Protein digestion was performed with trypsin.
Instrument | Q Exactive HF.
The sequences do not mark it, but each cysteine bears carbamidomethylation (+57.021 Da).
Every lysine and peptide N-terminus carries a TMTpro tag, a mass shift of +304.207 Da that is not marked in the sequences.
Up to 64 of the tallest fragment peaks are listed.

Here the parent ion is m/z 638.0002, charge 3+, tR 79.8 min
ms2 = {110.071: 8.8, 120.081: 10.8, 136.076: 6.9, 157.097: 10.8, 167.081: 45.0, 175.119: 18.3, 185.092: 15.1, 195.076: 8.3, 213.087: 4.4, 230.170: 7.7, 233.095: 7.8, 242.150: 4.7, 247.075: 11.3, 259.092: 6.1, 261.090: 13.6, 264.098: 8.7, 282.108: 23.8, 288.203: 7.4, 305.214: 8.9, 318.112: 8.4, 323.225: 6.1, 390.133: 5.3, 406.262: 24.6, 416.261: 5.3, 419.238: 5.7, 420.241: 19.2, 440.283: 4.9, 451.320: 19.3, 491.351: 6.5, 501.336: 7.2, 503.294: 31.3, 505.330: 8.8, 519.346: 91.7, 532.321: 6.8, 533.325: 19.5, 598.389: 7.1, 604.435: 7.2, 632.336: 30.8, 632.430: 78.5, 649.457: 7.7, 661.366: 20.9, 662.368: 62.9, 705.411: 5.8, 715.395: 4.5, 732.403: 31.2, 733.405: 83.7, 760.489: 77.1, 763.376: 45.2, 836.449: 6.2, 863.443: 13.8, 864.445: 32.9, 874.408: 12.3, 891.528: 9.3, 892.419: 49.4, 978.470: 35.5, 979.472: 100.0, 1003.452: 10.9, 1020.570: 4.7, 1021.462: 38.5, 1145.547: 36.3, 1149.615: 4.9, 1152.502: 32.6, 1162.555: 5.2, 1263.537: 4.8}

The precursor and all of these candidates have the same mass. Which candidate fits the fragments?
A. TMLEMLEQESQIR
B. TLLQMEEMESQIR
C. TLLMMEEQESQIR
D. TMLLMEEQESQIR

B fits best.

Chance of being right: 99%
Peaks accounted for:
175.12	y1
288.20	y2
416.26	y3
503.29	y4
632.34	y5
763.38	y6
892.42	y7
1021.46	y8
1152.50	y9
406.26	b1
519.35	b2
632.43	b3
760.49	b4
891.53	b5
1020.57	b6
1149.62	b7
874.41	y7-H2O
1003.45	y8-H2O
1263.54	y10-NH3
501.34	b2-H2O
491.35	a2
604.44	a3
233.10	ME-CO internal
242.15	LQ internal
259.09	EE internal
261.09	ME internal
390.13	MEE internal
305.21	tag ion